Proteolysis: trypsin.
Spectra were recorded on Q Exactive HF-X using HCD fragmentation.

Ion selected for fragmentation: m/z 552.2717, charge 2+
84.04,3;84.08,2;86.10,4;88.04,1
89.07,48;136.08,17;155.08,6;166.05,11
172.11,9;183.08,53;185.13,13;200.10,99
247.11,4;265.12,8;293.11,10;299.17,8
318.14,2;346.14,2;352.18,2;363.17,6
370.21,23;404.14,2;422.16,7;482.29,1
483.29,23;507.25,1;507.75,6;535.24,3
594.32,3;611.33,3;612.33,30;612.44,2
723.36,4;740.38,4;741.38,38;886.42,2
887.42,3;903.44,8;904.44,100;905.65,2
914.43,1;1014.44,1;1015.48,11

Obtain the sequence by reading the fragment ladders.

The precursor's neutral mass is 1102.529 Da, given m/z 552.2717 and charge 2+.

y ladder as read from the C-terminus, with water plus a proton (19.018) as the base:
y1 185.13: +166.11 = R(+10.01)
y2 299.17: +114.04 = N
y3 370.21: +71.04 = A
y4 483.29: +113.08 = L/I
y5 612.33: +129.04 = E
y6 741.38: +129.05 = E
y7 904.44: +163.06 = Y
Mass difference, last y ion to MH+: 199.10 = possibly A + Q

Start at 1.007 (a proton) and follow the b series from the N-terminus:
b2 200.10: +199.09 = possibly A + Q
b3 363.17: +163.07 = Y

From these steps alone: (199.09 Da)YEELANR[Label:13C(6)15N(4)]. Leu and Ile weigh the same, so both are written L.

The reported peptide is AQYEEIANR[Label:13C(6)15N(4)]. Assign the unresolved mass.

AQ weighs 199.096, for the gap of 199.09.
The whole peptide comes to 1102.528 Da, against 1102.529 measured.

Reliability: 0.99
Matched peaks:
84.04 imm E-H2O
86.10 imm L/I
136.08 imm Y
172.11 a2
183.08 b2-NH3
185.13 y1
200.10 b2
265.12 internal-YE-CO
293.11 internal-YE
299.17 y2
346.14 b3-NH3
363.17 b3
370.21 y3
404.14 internal-YEE-H2O
422.16 internal-YEE
483.29 y4
507.75 y8-H2O++
594.32 y5-H2O
612.33 y5
723.36 y6-H2O
741.38 y6
904.44 y7
1015.48 y8-NH3